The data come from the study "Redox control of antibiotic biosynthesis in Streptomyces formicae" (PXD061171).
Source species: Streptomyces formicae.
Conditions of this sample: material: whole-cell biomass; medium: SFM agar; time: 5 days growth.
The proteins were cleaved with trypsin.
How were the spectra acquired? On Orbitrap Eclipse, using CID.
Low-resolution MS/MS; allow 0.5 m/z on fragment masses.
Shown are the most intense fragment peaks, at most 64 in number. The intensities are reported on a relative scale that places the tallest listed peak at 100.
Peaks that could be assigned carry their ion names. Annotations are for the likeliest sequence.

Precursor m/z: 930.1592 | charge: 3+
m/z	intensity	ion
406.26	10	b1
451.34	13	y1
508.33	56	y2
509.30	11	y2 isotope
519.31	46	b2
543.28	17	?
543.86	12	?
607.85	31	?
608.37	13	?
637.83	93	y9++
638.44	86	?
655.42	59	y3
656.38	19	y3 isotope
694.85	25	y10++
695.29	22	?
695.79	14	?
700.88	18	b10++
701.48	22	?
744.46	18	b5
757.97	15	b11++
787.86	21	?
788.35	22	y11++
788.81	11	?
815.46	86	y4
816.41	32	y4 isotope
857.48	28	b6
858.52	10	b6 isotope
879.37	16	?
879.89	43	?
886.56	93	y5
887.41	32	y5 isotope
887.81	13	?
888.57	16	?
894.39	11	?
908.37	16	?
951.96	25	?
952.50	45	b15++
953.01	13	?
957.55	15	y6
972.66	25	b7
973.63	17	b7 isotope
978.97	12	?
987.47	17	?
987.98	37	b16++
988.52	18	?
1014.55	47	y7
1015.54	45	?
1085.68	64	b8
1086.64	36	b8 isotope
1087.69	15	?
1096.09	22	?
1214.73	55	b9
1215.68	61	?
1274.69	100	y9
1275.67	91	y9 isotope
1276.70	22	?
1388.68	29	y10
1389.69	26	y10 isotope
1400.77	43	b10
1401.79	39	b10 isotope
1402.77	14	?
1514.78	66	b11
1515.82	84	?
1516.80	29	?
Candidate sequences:
- [TMTpro]-TLPGALDIEWNPYGAAC[Carbamidomethyl]FGK[TMTpro] (0.99)
Mods: a TMTpro tag on the N-terminus, carbamidomethylation on C17 and a TMTpro tag on K20 | Molecular formula: C116[13C]14H196N26[15N]4O35S | Theoretical neutral mass: 2787.4551 Da | Mass error: +0.2 ppm | Precursor neutral mass: 2787.456 Da | Order not fixed by the main ion series: P3-A5, P12-Y13